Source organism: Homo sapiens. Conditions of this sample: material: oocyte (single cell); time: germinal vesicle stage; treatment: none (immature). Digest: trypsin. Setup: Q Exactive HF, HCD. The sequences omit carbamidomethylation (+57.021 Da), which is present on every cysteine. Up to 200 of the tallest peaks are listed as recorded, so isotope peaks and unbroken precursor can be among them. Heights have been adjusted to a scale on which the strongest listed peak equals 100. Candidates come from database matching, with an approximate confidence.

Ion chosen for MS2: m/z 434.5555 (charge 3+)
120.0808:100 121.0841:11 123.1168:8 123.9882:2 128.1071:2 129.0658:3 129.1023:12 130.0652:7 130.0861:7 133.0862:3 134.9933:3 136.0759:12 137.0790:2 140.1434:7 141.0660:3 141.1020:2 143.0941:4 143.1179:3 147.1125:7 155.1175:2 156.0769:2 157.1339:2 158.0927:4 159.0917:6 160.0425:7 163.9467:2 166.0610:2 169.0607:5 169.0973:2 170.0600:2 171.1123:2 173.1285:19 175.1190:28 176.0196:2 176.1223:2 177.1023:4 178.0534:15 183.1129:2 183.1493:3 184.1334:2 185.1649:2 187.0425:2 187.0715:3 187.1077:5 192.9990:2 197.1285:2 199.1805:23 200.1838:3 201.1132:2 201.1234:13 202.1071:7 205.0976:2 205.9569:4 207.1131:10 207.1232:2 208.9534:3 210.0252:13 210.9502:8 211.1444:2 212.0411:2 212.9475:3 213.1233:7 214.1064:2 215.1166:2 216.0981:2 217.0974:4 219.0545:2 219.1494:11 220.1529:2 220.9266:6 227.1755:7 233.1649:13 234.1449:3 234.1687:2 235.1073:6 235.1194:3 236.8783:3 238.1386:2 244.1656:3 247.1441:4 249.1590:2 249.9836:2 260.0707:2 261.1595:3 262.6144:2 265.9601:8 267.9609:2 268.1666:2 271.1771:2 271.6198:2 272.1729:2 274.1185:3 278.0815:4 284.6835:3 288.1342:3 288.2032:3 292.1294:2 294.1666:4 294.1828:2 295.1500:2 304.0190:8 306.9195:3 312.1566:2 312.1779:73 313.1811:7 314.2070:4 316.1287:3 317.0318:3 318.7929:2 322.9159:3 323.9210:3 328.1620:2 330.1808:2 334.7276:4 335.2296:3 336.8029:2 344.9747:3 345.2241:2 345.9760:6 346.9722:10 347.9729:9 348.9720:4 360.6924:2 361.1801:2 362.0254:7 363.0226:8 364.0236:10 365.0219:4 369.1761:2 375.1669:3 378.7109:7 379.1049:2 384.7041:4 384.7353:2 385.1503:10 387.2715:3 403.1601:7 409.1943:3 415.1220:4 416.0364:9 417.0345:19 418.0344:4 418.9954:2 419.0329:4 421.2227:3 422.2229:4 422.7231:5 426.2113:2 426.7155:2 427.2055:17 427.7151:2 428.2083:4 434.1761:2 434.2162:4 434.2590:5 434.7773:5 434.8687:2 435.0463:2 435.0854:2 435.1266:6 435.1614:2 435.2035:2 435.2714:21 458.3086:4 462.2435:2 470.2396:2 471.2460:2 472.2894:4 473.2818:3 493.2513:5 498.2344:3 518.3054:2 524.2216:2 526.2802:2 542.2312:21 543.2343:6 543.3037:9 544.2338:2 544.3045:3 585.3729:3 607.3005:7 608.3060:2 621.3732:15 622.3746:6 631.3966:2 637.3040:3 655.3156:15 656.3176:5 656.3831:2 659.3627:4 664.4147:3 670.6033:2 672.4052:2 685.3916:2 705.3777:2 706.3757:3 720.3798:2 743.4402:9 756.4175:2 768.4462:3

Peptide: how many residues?
It contains 11 residues.

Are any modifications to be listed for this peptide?
Yes (deamidation on N9).

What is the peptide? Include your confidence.
EGFSLLIDN(deam)HR
Chance of being right: 0.99

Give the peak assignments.
175.1190 y1; 312.1779 y2; 427.2055 y3; 214.1064 y3^2; 542.2312 y4; 271.6198 y4^2; 655.3156 y5; 328.1620 y5^2; 384.7041 y6^2; 187.0715 b2; 158.0927 y1-NH3; 294.1666 y2-H2O; 295.1500 y2-NH3; 409.1943 y3-H2O; 524.2216 y4-H2O; 262.6144 y4-H2O^2; 637.3040 y5-H2O; 169.0607 b2-H2O; 316.1287 b3-H2O; 403.1601 b4-H2O; 274.1185 GFS-H2O internal; 292.1294 GFS internal; 314.2070 SLL internal; 120.0808 Imm-F; 121.0841 Imm-F isotope; 176.1223 y1 isotope; 313.1811 y2 isotope; 428.2083 y3 isotope; 543.2343 y4 isotope; 544.2338 y4 2nd isotope; 656.3176 y5 isotope

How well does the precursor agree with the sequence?
Calc. m/z 434.5543, error +2.7 ppm.

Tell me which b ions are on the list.
b2.

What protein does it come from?
Zona pellucida sperm-binding protein 2 (ZP2, Q05996), residues 205 to 215.

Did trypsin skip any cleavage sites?
The peptide contains none.